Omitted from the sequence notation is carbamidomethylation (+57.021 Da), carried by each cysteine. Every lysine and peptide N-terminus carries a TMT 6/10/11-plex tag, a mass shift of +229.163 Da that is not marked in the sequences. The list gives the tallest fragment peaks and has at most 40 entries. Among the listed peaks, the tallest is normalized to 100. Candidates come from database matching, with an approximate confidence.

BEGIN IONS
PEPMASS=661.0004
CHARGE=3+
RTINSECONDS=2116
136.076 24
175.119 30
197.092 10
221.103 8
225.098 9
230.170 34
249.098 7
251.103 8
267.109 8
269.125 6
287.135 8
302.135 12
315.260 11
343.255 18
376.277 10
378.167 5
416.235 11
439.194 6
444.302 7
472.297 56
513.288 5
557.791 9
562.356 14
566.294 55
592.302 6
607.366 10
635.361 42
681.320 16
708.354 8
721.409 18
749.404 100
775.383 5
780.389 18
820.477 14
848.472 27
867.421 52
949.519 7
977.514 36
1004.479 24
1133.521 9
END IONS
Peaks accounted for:
mz,ion
175.119,y1 +R
566.294,y4 +YVE
681.320,y5 +D
780.389,y6 +V
867.421,y7 +S
1004.479,y8 +H
1133.521,y9 +E
343.255,b1 +I
472.297,b2 +E
635.361,b3 +Y
749.404,b4 +N
848.472,b5 +V
977.514,b6 +E
557.791,b7²⁺ +H
708.354,b10²⁺ +SVD
287.135,y2-NH3
592.302,b8-H2O²⁺
315.260,a1
444.302,a2
607.366,a3
721.409,a4
820.477,a5
949.519,a6
225.098,internal HS
249.098,internal EH-H2O
267.109,internal EH
302.135,internal SVD
378.167,internal VDY
439.194,internal HSVD
136.076,imm Y
230.170,tag ion
Candidate: IEYNVEHSVDYVER (99%)
Modifications: only the fixed ones
Elemental formula: C85[13C]4H134N21[15N]O29
Theoretical neutral mass: 1979.9792 Da
Error: +0.1 ppm
Share of listed intensity explained: 90%
Bond coverage: 11 of 13
Neutral mass: 1979.979 Da

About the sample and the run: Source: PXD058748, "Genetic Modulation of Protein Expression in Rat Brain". The sample derives from Rattus norvegicus. Recorded for this sample: material: whole brain. Protease: trypsin. The instrument in this experiment was Orbitrap Fusion; ions were fragmented by HCD.